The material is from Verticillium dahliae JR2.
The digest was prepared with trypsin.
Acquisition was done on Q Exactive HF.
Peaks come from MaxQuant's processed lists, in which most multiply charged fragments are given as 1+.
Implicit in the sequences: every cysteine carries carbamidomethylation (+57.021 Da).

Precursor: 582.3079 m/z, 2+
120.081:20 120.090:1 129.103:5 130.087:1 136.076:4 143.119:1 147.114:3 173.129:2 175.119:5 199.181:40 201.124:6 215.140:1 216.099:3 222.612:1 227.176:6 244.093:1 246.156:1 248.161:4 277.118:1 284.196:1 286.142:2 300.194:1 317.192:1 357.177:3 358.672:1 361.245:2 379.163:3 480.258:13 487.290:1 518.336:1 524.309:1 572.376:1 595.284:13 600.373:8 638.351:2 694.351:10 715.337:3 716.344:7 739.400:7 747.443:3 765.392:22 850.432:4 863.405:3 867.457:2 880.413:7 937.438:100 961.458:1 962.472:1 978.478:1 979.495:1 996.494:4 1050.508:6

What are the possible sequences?
- LIGDAVDYAAR	0.99

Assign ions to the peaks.
136.08 [immonium Y], 175.12 [y1], 199.18 [a2], 227.18 [b2], 244.09 [int. GDA], 246.16 [y2], 284.20 [b3], 286.14 [int. IGD], 317.19 [y3], 357.18 [int. IGDA], 480.26 [y4], 595.28 [y5], 694.35 [y6], 765.39 [y7], 880.41 [y8], 937.44 [y9]

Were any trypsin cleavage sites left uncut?
Missed sites: 0.

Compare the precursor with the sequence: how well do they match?
Calculated m/z 582.3064 implies an error of +2.6 ppm.

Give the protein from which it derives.
Ran guanine nucleotide release factor (BJF96_g9036, A0A2J8CSL4), residues 170 to 180.